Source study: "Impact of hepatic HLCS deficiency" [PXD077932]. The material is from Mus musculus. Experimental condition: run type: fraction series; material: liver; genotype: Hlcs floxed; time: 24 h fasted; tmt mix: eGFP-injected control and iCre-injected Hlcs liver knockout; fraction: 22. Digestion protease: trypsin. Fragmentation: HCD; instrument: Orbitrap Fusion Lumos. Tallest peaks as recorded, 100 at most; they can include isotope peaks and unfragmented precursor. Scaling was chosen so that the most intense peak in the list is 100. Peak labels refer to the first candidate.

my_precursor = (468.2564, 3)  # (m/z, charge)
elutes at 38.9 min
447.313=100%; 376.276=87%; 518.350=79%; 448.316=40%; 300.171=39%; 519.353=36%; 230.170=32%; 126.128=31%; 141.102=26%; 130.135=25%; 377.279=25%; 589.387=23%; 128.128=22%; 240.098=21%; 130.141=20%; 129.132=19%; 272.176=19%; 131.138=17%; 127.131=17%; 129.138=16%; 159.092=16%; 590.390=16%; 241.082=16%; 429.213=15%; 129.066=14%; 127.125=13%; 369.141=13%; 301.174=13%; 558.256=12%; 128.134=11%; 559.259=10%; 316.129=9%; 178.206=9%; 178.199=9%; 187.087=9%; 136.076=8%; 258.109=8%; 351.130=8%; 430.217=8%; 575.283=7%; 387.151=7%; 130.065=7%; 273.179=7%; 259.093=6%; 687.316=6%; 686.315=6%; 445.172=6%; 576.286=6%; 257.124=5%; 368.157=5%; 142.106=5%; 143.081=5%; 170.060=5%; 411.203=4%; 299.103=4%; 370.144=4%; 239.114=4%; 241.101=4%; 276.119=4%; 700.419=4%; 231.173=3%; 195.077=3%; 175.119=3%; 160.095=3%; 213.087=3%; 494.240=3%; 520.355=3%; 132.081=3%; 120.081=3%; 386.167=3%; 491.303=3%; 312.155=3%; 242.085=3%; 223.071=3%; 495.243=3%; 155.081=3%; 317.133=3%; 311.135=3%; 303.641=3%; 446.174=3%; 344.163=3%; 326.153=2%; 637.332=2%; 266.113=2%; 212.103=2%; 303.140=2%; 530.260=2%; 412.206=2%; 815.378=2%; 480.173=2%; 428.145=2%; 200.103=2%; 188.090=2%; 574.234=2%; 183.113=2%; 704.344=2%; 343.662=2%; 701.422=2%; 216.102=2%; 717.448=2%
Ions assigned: y1+ 376.276, y2+ 447.313, y3+ 518.350, y4+ 589.387, y5+ 717.448, b2+ 300.171, b3+ 429.213, b4+ 558.256, b5+ 686.315, y5-NH3+ 700.419, b3-H2O+ 411.203, a2+ 272.176, a4+ 530.260, int(AA) 143.081, int(QA) 200.103, int(EQ-H2O) 240.098, int(EE-H2O) 241.082, int(QQ) 257.124, int(EQ) 258.109, int(EE) 259.093, int(WE) 316.129, int(EQQ-H2O) 368.157, int(EEQ-H2O) 369.141, int(EQQ) 386.167, int(EEQ) 387.151, int(WEE) 445.172, immonium W 159.092, cleaved tag 230.170, tag reporter 126.128, tag reporter 127.125, tag reporter 127.131, tag reporter 128.128, tag reporter 128.134, tag reporter 129.132, tag reporter 129.138, tag reporter 130.135, tag reporter 130.141, tag reporter 131.138, immonium W isotope 160.095, cleaved tag isotope 231.173, int(EQ-H2O) isotope 241.101, int(EE-H2O) isotope 242.085, a2+ isotope 273.179, b2+ isotope 301.174, int(WE) isotope 317.133, int(EEQ-H2O) isotope 370.144, y1+ isotope 377.279, b3-H2O+ isotope 412.206, b3+ isotope 430.217, int(WEE) isotope 446.174, y2+ isotope 448.316, y3+ isotope 519.353, y3+ 2nd isotope 520.355, y4+ isotope 590.390, y5-NH3+ isotope 701.422
Best match: LWEEQQAAAK(tmt)
Estimated probability: 99%
Other contenders: -
Modified residues: a TMT 6/10/11-plex tag on K10
Calculated mass: 1401.7455 Da
Error: +1.3 ppm
Explained intensity: 81%
Cleavages seen: 8 of 9
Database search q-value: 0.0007
Protein match: Glucosidase 2 subunit beta (Prkcsh, O08795)
Position in protein: 197-206
Measured neutral mass: 1401.747 Da